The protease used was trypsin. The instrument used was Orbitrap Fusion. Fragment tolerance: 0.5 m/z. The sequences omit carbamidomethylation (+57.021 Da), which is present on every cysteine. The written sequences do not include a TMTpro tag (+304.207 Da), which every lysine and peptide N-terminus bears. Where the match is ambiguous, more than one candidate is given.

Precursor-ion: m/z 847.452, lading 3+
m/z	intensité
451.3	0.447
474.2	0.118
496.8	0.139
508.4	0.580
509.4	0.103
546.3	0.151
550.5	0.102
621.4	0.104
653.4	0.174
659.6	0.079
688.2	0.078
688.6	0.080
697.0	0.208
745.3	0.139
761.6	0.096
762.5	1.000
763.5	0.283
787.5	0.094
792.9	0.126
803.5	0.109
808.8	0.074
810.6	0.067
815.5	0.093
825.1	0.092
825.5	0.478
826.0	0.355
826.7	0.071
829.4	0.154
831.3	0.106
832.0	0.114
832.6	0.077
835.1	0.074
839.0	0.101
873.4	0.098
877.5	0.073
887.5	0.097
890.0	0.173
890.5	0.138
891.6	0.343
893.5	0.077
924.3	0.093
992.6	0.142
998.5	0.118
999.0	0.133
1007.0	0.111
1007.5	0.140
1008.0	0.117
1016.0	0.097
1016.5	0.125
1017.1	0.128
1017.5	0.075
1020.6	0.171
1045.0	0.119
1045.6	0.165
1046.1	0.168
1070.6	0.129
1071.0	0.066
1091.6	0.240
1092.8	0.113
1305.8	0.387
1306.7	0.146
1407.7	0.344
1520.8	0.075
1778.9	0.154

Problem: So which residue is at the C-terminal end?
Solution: Lysine, K.

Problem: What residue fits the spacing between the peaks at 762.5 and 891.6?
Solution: The residue matching the gap of 129.1 is glutamate (E), residue mass 129.0.

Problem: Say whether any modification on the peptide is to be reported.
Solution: No, none to report.

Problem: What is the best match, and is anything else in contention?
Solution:
1. EVTCVVVDVSQEEPDVK: high, 99%

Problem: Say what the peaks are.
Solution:
- 451.3: y1
- 496.8: b6²⁺
- 546.3: b7²⁺
- 550.5: y2
- 653.4: b9²⁺
- 688.2: b10-H2O²⁺
- 697.0: b10²⁺
- 762.5: y4
- 763.5: y4+i
- 815.5: y12-H2O²⁺
- 825.5: b12²⁺
- 890.0: b13²⁺
- 891.6: y5
- 893.5: b5
- 992.6: b6
- 1020.6: y6
- 1091.6: b7
- 1092.8: b7+i
- 1305.8: b9
- 1306.7: b9+i
- 1520.8: b11
- 1778.9: b13

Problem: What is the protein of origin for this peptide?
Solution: Ig-like domain-containing protein (F7HL06), residues 175 to 191; the same sequence is also encoded elsewhere (other genes: 4).